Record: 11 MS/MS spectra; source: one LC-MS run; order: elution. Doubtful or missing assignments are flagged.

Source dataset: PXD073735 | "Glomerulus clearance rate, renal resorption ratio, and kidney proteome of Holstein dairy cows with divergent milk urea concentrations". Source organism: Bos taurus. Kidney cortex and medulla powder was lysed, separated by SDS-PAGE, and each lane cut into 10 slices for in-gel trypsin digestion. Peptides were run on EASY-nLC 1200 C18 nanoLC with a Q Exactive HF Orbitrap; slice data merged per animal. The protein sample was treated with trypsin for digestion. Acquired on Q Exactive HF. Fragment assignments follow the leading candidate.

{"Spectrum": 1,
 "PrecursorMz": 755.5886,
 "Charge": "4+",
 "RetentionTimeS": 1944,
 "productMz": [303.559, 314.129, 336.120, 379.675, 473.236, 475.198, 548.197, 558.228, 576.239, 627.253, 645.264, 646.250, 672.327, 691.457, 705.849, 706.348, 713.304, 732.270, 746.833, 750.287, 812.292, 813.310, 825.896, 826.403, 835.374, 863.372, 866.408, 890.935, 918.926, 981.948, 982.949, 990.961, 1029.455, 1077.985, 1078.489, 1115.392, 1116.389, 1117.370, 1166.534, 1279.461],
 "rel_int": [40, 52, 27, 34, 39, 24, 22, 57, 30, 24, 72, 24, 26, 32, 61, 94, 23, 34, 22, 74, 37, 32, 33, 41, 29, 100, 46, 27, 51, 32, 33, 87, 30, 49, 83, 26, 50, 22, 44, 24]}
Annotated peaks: 863.372 = b7, 990.961 = y20^2+, 1078.489 = y21^2+ 13C, 750.287 = b6, 558.228 = b5-H2O, 918.926 = y18^2+, 1077.985 = y21^2+, 866.408 = y9, 1166.534 = y11, 826.403 = y16^2+ 13C, 473.236 = y4, 732.270 = b6-H2O, 825.896 = y16^2+, 981.948 = y20-H2O^2+, 1029.455 = y10, 576.239 = b5, 835.374 = a7, 672.327 = y7, 475.198 = b4
Ranked matches:
- HSSYTC[+71.0371]IC[+71.0371]GSGENSAVLHYGHAGAPNDK selected as M+2 (90%)
Formula: C126H189N39O44S2
Intensity explained: 54%
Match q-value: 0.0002
Protein match: Xaa-Pro dipeptidase (PEPD, A0AAA9U062)
Position in protein: 238-265
Observed mass: 3018.325 Da (M+2 peak)

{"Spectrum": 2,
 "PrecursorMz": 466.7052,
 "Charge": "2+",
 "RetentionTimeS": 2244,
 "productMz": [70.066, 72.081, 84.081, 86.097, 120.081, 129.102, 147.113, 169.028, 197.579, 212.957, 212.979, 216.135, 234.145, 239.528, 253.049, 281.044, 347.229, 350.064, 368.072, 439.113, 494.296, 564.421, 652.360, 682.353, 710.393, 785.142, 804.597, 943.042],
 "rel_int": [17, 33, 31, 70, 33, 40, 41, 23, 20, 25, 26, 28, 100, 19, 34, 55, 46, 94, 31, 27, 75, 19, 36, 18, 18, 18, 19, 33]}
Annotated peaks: 234.145 = y2, 350.064 = b3-H2O, 494.296 = y4, 86.097 = imm L/I, 281.044 = b2, 347.229 = y3, 147.113 = y1, 129.102 = y1-H2O, 652.360 = y6, 253.049 = a2, 120.081 = imm F, 84.081 = imm K-NH3, 368.072 = b3, 216.135 = y2-H2O, 439.113 = b4
Ranked matches:
- C[+47.9847]ESAFLSK (85%)
Formula: C38H61N9O16S
Intensity explained: 72%
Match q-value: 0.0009
Observed mass: 931.396 Da

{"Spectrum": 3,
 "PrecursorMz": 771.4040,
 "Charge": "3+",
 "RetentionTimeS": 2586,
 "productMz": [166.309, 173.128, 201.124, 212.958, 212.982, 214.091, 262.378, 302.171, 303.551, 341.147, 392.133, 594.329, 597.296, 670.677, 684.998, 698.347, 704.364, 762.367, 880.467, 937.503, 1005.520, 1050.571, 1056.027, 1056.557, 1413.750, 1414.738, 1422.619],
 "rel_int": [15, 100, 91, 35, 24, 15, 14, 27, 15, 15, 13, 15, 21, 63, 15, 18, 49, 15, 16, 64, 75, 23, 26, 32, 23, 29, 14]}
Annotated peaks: 173.128 = a2, 201.124 = b2, 1005.520 = y17^2+, 937.503 = y8, 704.364 = y18^3+, 302.171 = b3, 1056.027 = y18^2+, 1413.750 = y12, 1050.571 = y9, 597.296 = internal PNEKQ, 880.467 = y7, 594.329 = y10^2+, 341.147 = internal PNE
Ranked matches:
- SITPNEKQPEHLGLDQYTIK selected as M+1 (90%)
Formula: C102H163N27O34
Intensity explained: 63%
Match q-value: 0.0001
Protein match: Calcium uptake protein 1, mitochondrial (MICU1, Q0IIL1)
Position in protein: 157-176
Observed mass: 2311.190 Da (M+1 peak)

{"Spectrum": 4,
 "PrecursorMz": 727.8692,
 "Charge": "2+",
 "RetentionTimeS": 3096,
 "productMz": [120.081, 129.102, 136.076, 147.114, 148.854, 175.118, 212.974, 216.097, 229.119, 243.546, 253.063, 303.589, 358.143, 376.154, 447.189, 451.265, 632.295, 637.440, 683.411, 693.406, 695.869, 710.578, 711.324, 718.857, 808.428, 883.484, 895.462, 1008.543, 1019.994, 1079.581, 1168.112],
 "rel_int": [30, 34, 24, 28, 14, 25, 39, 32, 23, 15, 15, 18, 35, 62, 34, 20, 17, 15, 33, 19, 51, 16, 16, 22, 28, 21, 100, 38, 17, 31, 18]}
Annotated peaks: 895.462 = y8, 376.154 = b3, 695.869 = precursor-CH4SO^2+, 1008.543 = y9, 358.143 = b3-H2O, 447.189 = b4, 1079.581 = y10, 808.428 = y7, 175.118 = y1, 136.076 = imm Y, 229.119 = b2, 718.857 = precursor-H2O^2+, 451.265 = y3, 693.406 = y6, 632.295 = b12-NH3^2+
Ranked matches:
- [+27.9949]-SIM[+15.9949]ALSDGGKLYR (85%)
Formula: C62H103N17O21S
Intensity explained: 60%
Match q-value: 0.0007
Protein match: Calbindin (CALB1, P04467)
Position in protein: 237-249
Observed mass: 1453.724 Da

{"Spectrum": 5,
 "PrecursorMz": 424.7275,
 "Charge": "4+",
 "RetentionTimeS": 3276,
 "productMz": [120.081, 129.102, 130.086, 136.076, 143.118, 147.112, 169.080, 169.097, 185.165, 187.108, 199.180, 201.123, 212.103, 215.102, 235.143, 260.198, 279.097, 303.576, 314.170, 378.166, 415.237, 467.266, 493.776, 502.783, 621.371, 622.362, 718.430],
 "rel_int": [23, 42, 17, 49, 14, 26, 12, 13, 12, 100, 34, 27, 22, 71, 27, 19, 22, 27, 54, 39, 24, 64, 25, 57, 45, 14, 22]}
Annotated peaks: 187.108 = a2, 215.102 = b2, 467.266 = y8^2+, 502.783 = y9^2+, 314.170 = b3, 136.076 = imm Y, 129.102 = y1-H2O, 378.166 = internal VYD, 147.112 = y1, 493.776 = y9-H2O^2+, 415.237 = y7-NH3^2+, 718.430 = y6, 279.097 = internal YD, 260.198 = y2, 130.086 = y1-NH3
Ranked matches:
- DVVYDVASQAHLHLK selected as M+1 (99%)
Formula: C76H119N21O23
Intensity explained: 70%
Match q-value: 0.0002
Protein match: NADH dehydrogenase (ubiquinone) complex I, assembly factor 6 (NDUFAF6, A7YVD7)
Position in protein: 257-271
Observed mass: 1694.881 Da (M+1 peak)

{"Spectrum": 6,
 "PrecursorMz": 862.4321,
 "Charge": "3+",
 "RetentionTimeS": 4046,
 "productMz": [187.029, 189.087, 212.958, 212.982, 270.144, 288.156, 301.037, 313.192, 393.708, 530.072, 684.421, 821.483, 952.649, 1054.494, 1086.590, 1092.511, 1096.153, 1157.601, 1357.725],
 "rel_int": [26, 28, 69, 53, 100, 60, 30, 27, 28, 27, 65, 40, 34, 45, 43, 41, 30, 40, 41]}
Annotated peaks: 270.144 = b3-H2O, 684.421 = y5, 288.156 = b3, 821.483 = y6, 189.087 = b2
Ranked matches:
- TSVLC[+71.0371]TDSYNASLATYHPWIIR selected as M+3 (60%)
Observed mass: 2584.274 Da (M+3 peak)

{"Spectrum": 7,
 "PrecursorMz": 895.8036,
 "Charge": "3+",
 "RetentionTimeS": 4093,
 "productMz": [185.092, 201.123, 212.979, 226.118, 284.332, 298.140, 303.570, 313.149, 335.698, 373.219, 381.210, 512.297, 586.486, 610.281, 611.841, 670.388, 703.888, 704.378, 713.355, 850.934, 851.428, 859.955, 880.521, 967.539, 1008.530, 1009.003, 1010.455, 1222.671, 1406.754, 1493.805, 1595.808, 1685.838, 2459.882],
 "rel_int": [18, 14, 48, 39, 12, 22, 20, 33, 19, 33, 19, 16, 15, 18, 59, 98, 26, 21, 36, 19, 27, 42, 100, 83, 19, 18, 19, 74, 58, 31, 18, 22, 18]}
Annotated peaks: 880.521 = y8, 670.388 = b7, 967.539 = y9, 1222.671 = y12, 611.841 = y12^2+, 1406.754 = y14, 859.955 = y17^2+, 226.118 = internal PQ, 373.219 = y3, 313.149 = internal PQS, 1493.805 = y15, 851.428 = y17-NH3^2+, 703.888 = y14^2+, 298.140 = internal PAE, 1008.530 = y20^2+, 335.698 = y6^2+, 381.210 = b4-H2O, 185.092 = internal SP, 610.281 = internal PAEPQS, 201.123 = a2
Ranked matches:
- EVLGLASPAEPQSPSPSASPLPLSPTR (90%)
Formula: C118H193N31O40
Intensity explained: 75%
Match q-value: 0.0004
Protein match: TBC1 domain family member 17 (TBC1D17, F1N196)
Position in protein: 590-616
Observed mass: 2684.389 Da

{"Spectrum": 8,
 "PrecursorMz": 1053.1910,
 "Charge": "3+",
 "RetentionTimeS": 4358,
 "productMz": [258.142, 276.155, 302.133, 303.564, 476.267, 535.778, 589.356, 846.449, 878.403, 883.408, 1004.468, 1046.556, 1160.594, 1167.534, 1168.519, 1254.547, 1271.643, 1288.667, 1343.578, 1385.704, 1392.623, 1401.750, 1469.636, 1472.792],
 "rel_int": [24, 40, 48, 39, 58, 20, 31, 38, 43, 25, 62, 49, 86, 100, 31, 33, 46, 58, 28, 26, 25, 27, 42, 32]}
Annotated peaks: 1167.534 = b9, 1160.594 = y10, 1004.468 = b8, 1288.667 = y11, 476.267 = y4, 1046.556 = y9, 1271.643 = y11-NH3, 878.403 = b15^2+, 1469.636 = b12, 276.155 = y2, 846.449 = y7, 1254.547 = b10, 1472.792 = y13, 589.356 = y5, 1401.750 = y12, 258.142 = y2-H2O
Ranked matches:
- ALEEEREFYSSQSQALQNSLQELTVEK selected as M+1 (90%)
Formula: C135H214N36O51
Intensity explained: 76%
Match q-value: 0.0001
Protein match: Pleckstrin homology and coiled-coil domain containing D1 (PLEKHD1, A0AAA9TVA1)
Position in protein: 321-347
Observed mass: 3156.551 Da (M+1 peak)

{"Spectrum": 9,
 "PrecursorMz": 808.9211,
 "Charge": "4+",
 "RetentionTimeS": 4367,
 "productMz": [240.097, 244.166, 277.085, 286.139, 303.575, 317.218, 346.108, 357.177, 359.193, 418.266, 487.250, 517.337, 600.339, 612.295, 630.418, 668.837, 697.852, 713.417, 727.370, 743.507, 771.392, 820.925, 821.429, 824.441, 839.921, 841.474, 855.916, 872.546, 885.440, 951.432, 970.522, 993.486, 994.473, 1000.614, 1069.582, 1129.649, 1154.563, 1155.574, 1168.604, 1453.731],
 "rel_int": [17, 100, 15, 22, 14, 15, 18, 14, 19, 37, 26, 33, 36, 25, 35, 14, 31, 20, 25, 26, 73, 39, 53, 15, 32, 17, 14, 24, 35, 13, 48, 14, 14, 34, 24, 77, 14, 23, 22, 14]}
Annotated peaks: 1129.649 = y10, 771.392 = b14^2+, 821.429 = b15^2+ 13C, 820.925 = b15^2+, 418.266 = y4, 630.418 = y6, 885.440 = b16^2+, 1000.614 = y9, 517.337 = y5, 697.852 = b13^2+, 743.507 = y7, 872.546 = y8, 1168.604 = b11, 277.085 = internal EM[+15.9949], 317.218 = y3, 357.177 = internal VEQ, 993.486 = b18-H2O^2+
Ranked matches:
- TKQFAAIHAEAPEFVEM[+15.9949]SVEQEILVTGIK selected as M+1 (90%)
Formula: C145H231N35O46S
Intensity explained: 51%
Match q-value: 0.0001
Protein match: ATP synthase F(1) complex catalytic subunit beta, mitochondrial (ATP5F1B, P00829)
Position in protein: 160-188
Observed mass: 3231.655 Da (M+1 peak)

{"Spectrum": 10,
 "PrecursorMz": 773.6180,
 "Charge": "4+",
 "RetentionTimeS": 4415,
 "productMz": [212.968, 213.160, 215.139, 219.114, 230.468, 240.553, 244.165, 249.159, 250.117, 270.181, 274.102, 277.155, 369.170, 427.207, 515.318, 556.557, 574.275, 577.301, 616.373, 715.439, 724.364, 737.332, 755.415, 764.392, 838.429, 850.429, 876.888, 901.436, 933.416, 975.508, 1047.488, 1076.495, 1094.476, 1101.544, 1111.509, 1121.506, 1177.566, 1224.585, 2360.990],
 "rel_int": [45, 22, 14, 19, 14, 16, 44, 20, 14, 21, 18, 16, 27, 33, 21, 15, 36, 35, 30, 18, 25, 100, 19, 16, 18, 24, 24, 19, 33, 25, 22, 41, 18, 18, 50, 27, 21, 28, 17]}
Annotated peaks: 737.332 = y5, 1111.509 = b10, 574.275 = y4, 577.301 = b5, 427.207 = y3, 1224.585 = b11, 369.170 = y5^2+, 724.364 = b6, 876.888 = y13^2+, 850.429 = y6, 1047.488 = y16^2+, 249.159 = internal LY-CO, 1094.476 = b10-NH3, 274.102 = internal TGD, 277.155 = internal LY
Ranked matches:
- KGDLYFNTGDLLM[+15.9949]IDHENFIYFHDR selected as M+2 (85%)
Formula: C141H201N35O42S
Intensity explained: 47%
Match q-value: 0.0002
Protein match: long-chain-fatty-acid--CoA ligase (SLC27A2, F1MQP2)
Position in protein: 403-427
Observed mass: 3090.443 Da (M+2 peak)

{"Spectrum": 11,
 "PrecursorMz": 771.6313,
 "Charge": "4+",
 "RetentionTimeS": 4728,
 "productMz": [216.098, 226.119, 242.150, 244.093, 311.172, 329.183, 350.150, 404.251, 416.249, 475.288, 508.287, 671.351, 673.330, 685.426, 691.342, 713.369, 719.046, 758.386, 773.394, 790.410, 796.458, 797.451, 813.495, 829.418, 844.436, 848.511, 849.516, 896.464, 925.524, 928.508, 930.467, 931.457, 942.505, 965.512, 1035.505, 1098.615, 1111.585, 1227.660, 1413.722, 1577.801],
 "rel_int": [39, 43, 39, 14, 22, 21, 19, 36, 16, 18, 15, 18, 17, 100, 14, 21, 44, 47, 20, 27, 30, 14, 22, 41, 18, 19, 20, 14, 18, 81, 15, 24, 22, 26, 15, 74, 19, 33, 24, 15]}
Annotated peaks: 685.426 = y7, 928.508 = y9, 1098.615 = y11, 226.119 = internal QP, 216.098 = b2, 404.251 = y4, 1227.660 = y12, 796.458 = y8-NH3, 790.410 = b7, 311.172 = b3-H2O, 329.183 = b3, 350.150 = internal YW, 475.288 = y5, 673.330 = b6-H2O, 691.342 = b6, 244.093 = internal DQ
Ranked matches:
- NTIFTNVAETSDGGVYWEGIDQPLASGIK selected as M+1 (90%)
Formula: C137H208N34O47
Intensity explained: 52%
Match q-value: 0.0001
Protein match: Phosphoenolpyruvate carboxykinase, cytosolic [GTP] (PCK1, Q2KIE8)
Position in protein: 354-382
Observed mass: 3082.496 Da (M+1 peak)